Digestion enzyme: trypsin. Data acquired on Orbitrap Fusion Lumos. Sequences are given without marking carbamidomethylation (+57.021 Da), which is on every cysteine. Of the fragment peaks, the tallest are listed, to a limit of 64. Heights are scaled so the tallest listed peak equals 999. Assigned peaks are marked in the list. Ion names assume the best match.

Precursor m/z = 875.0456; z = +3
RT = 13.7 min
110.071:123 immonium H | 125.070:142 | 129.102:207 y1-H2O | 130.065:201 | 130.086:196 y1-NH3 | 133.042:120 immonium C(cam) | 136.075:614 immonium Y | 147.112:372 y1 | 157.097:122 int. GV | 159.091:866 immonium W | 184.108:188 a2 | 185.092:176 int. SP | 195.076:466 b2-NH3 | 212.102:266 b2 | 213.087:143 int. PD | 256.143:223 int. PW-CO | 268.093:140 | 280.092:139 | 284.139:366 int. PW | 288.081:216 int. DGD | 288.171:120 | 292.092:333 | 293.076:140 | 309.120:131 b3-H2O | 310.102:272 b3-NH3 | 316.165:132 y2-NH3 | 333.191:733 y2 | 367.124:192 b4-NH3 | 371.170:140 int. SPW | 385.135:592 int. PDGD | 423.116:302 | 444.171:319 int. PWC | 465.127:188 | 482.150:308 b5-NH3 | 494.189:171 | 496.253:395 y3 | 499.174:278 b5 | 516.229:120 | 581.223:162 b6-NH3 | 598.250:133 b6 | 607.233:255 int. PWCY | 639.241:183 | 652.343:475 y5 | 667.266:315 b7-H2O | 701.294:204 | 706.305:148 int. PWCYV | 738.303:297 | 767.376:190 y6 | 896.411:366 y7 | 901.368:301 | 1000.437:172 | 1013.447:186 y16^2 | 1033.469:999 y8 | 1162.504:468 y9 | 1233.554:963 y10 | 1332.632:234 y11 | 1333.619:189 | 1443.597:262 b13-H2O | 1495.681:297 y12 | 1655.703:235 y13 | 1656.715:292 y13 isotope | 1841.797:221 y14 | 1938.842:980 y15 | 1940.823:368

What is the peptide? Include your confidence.
- NPDGDVSPWCYVAEHEDGVYWK | 0.99

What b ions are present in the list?
b2, b5 and b6.

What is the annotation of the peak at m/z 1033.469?
The ion at m/z 1033.469 is y8, corresponding to the last 8 residues (HEDGVYWK), charge 1+.

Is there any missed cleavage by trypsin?
None were missed.

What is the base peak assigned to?
The ion at m/z 1033.469 is y8, corresponding to the last 8 residues (HEDGVYWK), charge 1+.